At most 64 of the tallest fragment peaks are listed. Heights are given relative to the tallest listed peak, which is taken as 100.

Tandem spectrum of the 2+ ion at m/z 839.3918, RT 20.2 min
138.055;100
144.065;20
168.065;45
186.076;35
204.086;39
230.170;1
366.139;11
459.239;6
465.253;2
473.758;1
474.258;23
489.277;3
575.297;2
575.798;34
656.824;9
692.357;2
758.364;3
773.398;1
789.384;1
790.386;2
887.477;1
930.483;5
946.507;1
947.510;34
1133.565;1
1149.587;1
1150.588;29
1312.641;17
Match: unknown
Neutral mass: 1676.769 Da

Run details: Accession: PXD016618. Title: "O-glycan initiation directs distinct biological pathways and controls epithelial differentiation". The biological material was derived from Homo sapiens. The sample: run type: fraction series; strain: HaCaT; material: keratinocyte cell line; extract: Jacalin lectin enriched desialylated O-glycopeptides; method: TMT10plex, Orbitrap Fusion, HCD/ETD; mixed conditions: wild type, GALNT1 knockout, GALNT2 knockout, GALNT3 knockout (three clones each); fraction: high pH wash. Protease used: trypsin.